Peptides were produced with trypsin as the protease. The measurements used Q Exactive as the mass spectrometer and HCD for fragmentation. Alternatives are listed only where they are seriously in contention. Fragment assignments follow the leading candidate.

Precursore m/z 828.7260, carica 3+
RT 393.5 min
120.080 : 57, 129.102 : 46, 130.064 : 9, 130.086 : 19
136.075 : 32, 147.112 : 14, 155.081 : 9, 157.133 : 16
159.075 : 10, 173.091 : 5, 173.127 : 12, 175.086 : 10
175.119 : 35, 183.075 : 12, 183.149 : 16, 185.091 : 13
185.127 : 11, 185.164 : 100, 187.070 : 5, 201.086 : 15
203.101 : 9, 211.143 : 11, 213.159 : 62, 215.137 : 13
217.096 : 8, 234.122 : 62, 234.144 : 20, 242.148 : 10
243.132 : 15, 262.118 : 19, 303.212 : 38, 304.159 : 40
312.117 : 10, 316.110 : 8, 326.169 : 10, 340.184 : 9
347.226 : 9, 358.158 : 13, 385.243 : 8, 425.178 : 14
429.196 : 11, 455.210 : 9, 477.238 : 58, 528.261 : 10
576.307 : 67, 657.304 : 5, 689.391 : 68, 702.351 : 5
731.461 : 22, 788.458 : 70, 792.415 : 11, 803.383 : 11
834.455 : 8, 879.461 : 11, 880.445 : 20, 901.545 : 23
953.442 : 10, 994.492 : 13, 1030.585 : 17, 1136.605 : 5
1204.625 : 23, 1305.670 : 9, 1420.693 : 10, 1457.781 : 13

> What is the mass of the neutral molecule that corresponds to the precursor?
Multiplying (m/z − 1.00728) by 3 gives a neutral mass of 2483.156 Da.

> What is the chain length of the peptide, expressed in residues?
21 residues in total.

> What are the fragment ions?
y1 +R (175.119) | y2 +K (303.212) | y7 (879.461) | y8 +D (994.492) | y10 +PI (1204.625) | y11 +T (1305.670) | y12 +D (1420.693) | y15++ +PLE (880.445) | b2 +NF (262.118) | b3 +Y (425.178) | y12-NH3++ (702.351) | a2 (234.122) | internal PID (326.169) | internal PLE (340.184) | internal LED (358.158) | internal PLED (455.210) | Imm-F (120.080) | Imm-Y (136.075)

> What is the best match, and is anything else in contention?
NFYGENPLEDTPIDFSNIDKR - confident, 99%
Further peaks fit a co-eluting peptide: VLEDAELKKGEIQEIVLVGGSTR/3 at m/z 828.46, with b2 (213.159) | y5 (477.238) | b5 (528.261) | y6 (576.307) | b6 (657.304) | y7 (689.391) | y8 (788.458) | y9 (901.545) | y10 (1030.585) | y14 (1457.781)